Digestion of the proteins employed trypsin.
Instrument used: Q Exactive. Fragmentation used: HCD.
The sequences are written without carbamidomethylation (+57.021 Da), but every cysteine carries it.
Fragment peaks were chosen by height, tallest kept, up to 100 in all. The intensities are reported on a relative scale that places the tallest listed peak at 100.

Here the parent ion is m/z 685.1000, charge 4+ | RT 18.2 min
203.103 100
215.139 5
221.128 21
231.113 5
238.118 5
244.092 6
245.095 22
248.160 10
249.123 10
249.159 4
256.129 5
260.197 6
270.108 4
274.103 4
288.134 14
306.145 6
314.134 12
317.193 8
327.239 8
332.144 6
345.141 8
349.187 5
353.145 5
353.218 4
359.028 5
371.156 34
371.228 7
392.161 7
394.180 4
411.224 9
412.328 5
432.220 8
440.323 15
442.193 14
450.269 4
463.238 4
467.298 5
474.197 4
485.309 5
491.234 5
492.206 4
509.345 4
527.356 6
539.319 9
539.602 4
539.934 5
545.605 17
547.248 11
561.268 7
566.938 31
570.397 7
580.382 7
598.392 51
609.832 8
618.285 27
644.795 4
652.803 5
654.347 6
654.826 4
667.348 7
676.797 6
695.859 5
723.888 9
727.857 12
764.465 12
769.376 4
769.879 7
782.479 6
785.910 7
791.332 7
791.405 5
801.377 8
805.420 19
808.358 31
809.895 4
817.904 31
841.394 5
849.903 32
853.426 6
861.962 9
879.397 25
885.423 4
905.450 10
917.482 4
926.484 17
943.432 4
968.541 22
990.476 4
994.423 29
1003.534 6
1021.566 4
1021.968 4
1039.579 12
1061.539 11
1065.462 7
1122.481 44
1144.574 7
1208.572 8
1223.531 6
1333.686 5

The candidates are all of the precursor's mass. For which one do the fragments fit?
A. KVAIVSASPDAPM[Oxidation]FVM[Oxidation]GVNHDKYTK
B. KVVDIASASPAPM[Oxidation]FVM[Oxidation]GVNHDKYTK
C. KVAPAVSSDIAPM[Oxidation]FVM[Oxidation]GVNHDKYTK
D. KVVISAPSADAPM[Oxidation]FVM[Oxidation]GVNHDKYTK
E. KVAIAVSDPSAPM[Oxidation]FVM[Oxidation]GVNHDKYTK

Select D (KVVISAPSADAPM[Oxidation]FVM[Oxidation]GVNHDKYTK). Totals of matched b and y ions: 16 for A, 16 for B, 16 for C, 21 for D and 15 for E.

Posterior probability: 0.99
Interpreted peaks: internal SAP-H2O = 238.118; y2 = 248.160; internal SAP = 256.129; internal SAD = 274.103; b3 = 327.239; internal SADA = 345.141; internal PSAD = 371.156; internal VISA = 371.228; internal PM[Oxidation]F = 392.161; internal M[Oxidation]FV = 394.180; y3 = 411.224; a4 = 412.328; b4 = 440.323; internal PSADA = 442.193; internal PM[Oxidation]FV = 491.234; b5-H2O = 509.345; b5 = 527.356; y4 = 539.319; y14 3+ = 566.938; a6 = 570.397; b6-H2O = 580.382; b6 = 598.392; y5 = 654.347; y12-CH4SO 2+ = 695.859; y12 2+ = 727.857; b8-H2O = 764.465; y13-CH4SO 2+ = 769.376; b8 = 782.479; y6 = 791.405; y13 2+ = 801.377; y14-CH4SO 2+ = 817.904; y14-NH3 2+ = 841.394; y14 2+ = 849.903; y15-CH4SO 2+ = 853.426; y15 2+ = 885.423; y7 = 905.450; b10 = 968.541; b11-H2O = 1021.566; y18 2+ = 1021.968; b11 = 1039.579; y9 = 1061.539; y10-CH4SO = 1144.574; y10 = 1208.572